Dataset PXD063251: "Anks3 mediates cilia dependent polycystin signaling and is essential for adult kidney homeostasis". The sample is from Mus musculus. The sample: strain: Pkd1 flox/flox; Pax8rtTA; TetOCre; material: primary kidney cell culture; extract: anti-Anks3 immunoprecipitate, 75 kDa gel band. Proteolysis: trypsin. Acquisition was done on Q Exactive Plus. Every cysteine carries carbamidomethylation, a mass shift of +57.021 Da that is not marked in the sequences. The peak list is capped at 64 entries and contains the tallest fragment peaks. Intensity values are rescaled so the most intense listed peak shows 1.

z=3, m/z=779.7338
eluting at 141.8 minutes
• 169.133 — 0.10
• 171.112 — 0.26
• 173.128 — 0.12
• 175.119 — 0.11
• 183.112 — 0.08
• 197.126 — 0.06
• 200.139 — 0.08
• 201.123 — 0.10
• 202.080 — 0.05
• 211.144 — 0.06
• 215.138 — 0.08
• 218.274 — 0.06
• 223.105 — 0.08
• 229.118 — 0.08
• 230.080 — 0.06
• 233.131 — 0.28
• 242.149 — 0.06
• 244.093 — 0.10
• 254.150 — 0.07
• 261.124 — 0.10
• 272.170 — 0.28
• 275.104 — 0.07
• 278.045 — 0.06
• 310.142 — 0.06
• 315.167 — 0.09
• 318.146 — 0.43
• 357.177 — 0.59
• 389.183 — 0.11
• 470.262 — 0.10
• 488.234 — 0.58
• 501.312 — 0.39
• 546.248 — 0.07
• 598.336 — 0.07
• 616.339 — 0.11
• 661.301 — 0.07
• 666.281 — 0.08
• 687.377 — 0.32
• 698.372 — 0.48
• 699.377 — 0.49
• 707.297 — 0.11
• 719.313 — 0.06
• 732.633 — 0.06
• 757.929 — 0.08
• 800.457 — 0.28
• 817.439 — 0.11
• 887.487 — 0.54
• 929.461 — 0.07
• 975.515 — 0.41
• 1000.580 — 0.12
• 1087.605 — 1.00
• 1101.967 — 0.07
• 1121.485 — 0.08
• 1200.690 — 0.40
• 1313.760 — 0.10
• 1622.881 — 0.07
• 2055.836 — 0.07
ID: AVM[+15.9949]LDNYSNLLSLSLADTKPR
P(correct): 90%
Modified residues: oxidation on M3
Molecular formula: C101H169N27O34S
Calculated mass: 2336.2046 Da
Matched intensity: 55%
Assigned peaks: 171.112 -> b2, 173.128 -> internal LS-CO, 175.119 -> y1, 183.112 -> internal LS-H2O, 201.123 -> internal LS, 202.080 -> internal SN, 229.118 -> internal LD, 233.131 -> internal M[+15.9949]L-CO, 254.150 -> b3-CH4SO, 261.124 -> internal M[+15.9949]L, 272.170 -> y2, 315.167 -> internal SNL, 318.146 -> b3, 501.312 -> y4, 546.248 -> b5, 598.336 -> y5-H2O, 616.339 -> y5, 687.377 -> y6, 757.929 -> y14++, 800.457 -> y7, 887.487 -> y8, 1000.580 -> y9, 1087.605 -> y10, 1200.690 -> y11, 1313.760 -> y12